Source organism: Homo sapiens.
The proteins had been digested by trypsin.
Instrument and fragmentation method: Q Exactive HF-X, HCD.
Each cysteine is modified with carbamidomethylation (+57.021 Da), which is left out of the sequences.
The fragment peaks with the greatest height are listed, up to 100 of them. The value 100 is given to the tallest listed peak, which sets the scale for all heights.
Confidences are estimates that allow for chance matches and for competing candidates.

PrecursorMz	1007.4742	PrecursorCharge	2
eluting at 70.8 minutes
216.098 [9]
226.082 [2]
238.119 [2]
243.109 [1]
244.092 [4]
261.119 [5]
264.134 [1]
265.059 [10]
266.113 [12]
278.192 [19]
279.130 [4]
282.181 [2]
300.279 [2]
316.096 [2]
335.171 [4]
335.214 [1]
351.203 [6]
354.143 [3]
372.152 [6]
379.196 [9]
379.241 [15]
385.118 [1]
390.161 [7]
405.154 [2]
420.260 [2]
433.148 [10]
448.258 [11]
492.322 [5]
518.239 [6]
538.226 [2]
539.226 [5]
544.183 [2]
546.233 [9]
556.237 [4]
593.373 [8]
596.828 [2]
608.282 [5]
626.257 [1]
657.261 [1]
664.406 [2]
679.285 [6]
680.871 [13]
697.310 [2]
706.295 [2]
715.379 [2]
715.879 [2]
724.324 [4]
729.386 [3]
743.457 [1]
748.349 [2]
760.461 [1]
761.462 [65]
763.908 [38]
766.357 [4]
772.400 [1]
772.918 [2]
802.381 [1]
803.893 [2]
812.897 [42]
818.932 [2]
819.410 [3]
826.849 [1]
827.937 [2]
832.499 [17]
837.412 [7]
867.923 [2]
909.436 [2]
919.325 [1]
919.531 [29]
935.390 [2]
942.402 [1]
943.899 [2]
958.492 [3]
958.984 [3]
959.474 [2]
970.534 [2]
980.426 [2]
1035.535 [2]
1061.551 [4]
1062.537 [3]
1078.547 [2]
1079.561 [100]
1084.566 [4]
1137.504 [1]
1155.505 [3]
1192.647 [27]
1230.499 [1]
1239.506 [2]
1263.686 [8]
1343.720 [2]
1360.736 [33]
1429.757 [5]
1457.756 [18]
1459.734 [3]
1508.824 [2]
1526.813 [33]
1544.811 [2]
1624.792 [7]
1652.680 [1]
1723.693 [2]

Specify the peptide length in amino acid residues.
19 residues.

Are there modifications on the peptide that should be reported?
Yes, it has phosphorylation on S6 and a heavy SILAC label on R19.

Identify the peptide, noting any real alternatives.
SSSQPS[Phospho]PAICSAPATLTPR[Label:13C(6)] [99%]

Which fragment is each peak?
ion	m/z
y10	1079.561
y7	761.462
y15++	812.897
y15-H3PO4++	763.908
y15-H3PO4	1526.813
y13	1360.736
y9	919.531
y11	1192.647
y2	278.192
y8	832.499
y3	379.241
y13++	680.871
internal PS[Phospho]	265.059
internal PS[Phospho]PA	433.148
internal PS[Phospho]PAI	546.233
internal SQ	216.098
y12	1263.686
y5	593.373
y15	1624.792
b4	390.161
b9-H3PO4	837.412
b4-H2O	372.152
y14-H3PO4	1429.757
y4	492.322
y10-H2O	1061.551
b6-H3PO4	556.237
b8-H3PO4	724.324
b3-H2O	244.092
y10-NH3	1062.537
prec-H3PO4++	958.492
b12-H3PO4	1155.505
y11++	596.828
b9	935.390
y15-H2O++	803.893
y16-H2O++	867.923
y6	664.406
internal PAI	282.181
y16-H3PO4++	827.937
y13-NH3	1343.720
y14-H3PO4++ M+1	715.879
y14-H3PO4++	715.379
y7-H2O	743.457

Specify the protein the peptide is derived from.
Adrenocortical dysplasia protein homolog (ACD, Q96AP0), residues 311 to 329.

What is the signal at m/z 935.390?
The annotation at m/z 935.390 is b9, which stands for the first 9 residues (SSSQPSPAI), charge 1+.

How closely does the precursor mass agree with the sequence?
Expected m/z 1007.4740; deviation +0.2 ppm.

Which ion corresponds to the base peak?
The ion y10 accounts for m/z 1079.561: the last 10 residues (CSAPATLTPR), charge 1+.